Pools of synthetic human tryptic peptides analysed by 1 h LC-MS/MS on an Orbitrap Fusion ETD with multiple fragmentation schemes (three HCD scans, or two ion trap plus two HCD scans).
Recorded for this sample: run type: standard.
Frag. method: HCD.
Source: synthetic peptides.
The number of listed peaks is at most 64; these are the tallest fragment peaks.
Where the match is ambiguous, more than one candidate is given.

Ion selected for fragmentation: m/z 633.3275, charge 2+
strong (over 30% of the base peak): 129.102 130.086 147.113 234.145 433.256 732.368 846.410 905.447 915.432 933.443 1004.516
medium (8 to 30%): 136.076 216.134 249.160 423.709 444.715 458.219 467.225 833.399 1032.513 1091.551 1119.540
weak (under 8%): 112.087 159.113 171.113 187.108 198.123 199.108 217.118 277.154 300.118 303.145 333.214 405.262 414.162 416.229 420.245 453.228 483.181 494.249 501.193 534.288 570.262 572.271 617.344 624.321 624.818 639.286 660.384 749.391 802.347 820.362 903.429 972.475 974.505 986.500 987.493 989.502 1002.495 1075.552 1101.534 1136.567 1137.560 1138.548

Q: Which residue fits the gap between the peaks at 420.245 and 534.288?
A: Difference 114.043, in line with asparagine (N) (residue mass 114.043).

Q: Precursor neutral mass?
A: 1264.640 Da, found by subtracting 1.00728 from the m/z and multiplying the difference by 2.

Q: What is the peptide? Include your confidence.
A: IYRPSDNSVSK (very high, 99%)

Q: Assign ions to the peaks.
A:
ion	m/z
y2	234.145
b8	933.443
a9	1004.516
b6	732.368
y1-18	129.102
a8	905.447
y1	147.113
b7	846.410
b3	433.256
b8-18	915.432
y1-17	130.086
y2-18	216.134
b9	1032.513
a2	249.160
b8^2+	467.225
a10	1091.551
y8	833.399
b8-18^2+	458.219
b7^2+	423.709
Y immonium	136.076
b10	1119.540
y3	333.214
y5	534.288
b2	277.154
parent-17^2+	624.818
parent-18^2+	624.321
PSDN internal	414.162
y2-17	217.118
y4	420.245
PSDNS internal	501.193
y9-17	972.475
SV internal	187.108
b10-18	1101.534
a3	405.262
R-17 immonium	112.087
PSD internal	300.118
SV-28 internal	159.113
b3-17	416.229
y9	989.502
b5	617.344

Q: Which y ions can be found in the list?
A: y1, y2, y3, y4, y5, y8 and y9.